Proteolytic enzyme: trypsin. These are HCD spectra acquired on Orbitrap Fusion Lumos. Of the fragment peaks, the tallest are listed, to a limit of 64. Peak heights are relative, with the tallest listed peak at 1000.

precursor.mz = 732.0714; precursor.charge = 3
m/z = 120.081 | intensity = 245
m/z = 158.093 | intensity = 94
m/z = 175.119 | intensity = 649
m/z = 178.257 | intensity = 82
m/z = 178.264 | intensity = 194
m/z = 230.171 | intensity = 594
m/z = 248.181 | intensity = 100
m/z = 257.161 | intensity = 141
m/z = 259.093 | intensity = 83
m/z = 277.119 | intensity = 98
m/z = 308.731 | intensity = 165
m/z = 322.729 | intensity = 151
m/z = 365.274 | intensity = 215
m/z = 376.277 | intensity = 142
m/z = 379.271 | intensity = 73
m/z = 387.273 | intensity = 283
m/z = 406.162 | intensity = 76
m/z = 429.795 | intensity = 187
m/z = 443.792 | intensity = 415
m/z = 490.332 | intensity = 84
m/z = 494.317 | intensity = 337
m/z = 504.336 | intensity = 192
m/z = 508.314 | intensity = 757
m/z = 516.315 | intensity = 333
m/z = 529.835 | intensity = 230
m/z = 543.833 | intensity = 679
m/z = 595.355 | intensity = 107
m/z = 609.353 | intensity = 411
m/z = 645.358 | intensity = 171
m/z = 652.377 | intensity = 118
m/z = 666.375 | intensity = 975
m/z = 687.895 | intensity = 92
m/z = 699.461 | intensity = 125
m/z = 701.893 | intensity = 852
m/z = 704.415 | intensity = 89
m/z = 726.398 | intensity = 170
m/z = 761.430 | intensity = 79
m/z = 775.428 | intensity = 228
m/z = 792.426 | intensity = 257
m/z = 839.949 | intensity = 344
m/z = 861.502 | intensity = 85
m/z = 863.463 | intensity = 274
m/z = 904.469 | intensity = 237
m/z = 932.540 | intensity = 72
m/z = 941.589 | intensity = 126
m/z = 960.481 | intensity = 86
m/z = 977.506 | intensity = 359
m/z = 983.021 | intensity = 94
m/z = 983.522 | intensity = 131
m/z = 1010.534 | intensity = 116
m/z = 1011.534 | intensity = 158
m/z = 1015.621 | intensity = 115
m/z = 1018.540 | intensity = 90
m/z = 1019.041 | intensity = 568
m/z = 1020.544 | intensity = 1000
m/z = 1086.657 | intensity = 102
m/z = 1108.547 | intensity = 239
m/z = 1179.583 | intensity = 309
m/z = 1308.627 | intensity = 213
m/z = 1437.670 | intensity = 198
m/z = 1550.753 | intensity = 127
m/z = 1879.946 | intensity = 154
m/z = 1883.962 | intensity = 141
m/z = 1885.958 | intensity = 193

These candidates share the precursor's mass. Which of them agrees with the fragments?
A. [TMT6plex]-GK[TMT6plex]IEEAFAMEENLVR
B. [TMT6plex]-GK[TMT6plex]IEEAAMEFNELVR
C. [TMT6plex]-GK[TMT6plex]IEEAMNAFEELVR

Candidate C. Matches (b and y ions) = 16 for A, 18 for B and 25 for C.

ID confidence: 99%
Peak labels:
ion	m/z
y1	175.119
y3	387.273
y4	516.315
y5	645.358
y6	792.426
y7	863.463
y8	977.506
y9	1108.547
y10	1179.583
y11	1308.627
y12	1437.670
y13	1550.753
b2²⁺	322.729
b3²⁺	379.271
b4²⁺	443.792
b5	1015.621
b5²⁺	508.314
b6	1086.657
b6²⁺	543.833
b7²⁺	609.353
b8²⁺	666.375
b9²⁺	701.893
b10²⁺	775.428
b11²⁺	839.949
b12²⁺	904.469
y1-NH3	158.093
y2-NH3	257.161
y8-NH3	960.481
precursor-NH3³⁺	726.398
EE internal	259.093
FE internal	277.119
FEE internal	406.162
imm. F	120.081
cleaved tag	230.171